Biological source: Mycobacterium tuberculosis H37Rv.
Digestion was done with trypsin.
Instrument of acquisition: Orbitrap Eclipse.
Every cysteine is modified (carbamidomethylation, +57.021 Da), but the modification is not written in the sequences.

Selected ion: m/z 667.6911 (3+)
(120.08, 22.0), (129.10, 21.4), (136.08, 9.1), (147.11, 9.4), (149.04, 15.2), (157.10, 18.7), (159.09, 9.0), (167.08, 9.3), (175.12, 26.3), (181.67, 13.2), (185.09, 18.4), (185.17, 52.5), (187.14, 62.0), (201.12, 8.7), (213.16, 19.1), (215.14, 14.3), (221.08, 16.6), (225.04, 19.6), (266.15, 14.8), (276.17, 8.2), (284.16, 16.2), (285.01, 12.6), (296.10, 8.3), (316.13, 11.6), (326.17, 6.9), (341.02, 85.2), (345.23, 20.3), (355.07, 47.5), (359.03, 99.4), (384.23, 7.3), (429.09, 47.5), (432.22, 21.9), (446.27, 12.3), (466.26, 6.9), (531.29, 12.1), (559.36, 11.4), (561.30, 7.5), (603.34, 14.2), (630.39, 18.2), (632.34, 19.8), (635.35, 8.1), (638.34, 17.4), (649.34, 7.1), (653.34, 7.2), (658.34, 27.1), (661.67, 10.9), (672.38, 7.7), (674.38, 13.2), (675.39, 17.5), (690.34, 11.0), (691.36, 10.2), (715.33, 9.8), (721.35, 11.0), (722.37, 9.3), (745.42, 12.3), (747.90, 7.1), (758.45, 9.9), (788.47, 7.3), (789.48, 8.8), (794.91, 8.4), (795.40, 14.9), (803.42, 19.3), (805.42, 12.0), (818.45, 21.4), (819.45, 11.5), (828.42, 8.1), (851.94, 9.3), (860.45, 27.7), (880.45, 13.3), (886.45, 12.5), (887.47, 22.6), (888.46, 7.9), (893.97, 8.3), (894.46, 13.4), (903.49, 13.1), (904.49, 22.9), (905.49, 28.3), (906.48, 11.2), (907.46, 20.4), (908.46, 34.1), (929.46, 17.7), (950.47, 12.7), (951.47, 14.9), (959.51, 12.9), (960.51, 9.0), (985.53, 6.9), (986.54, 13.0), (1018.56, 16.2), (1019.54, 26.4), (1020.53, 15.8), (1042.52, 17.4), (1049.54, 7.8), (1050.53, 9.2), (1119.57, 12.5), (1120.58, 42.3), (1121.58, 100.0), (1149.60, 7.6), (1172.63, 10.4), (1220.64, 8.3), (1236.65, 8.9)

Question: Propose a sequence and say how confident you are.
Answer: TIDDLKDQIVDLTVGNNK (confident)

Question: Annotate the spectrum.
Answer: 129.10: y1-H2O; 147.11: y1; 187.14: a2; 215.14: b2; 266.15: y5++; 432.22: y4; 531.29: y5; 632.34: y6; 649.34: y12-H2O++; 658.34: y12++; 745.42: y7; 805.42: b15-NH3++; 860.45: y8; 893.97: y16++; 929.46: b8; 959.51: y9; 1042.52: b9

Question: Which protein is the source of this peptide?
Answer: Keratin, type I cytoskeletal 9 (KRT9, P35527, Homo sapiens), residues 207 to 224.

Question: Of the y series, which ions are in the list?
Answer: y1, y4, y5, y6, y7, y8, y9, y12 and y16.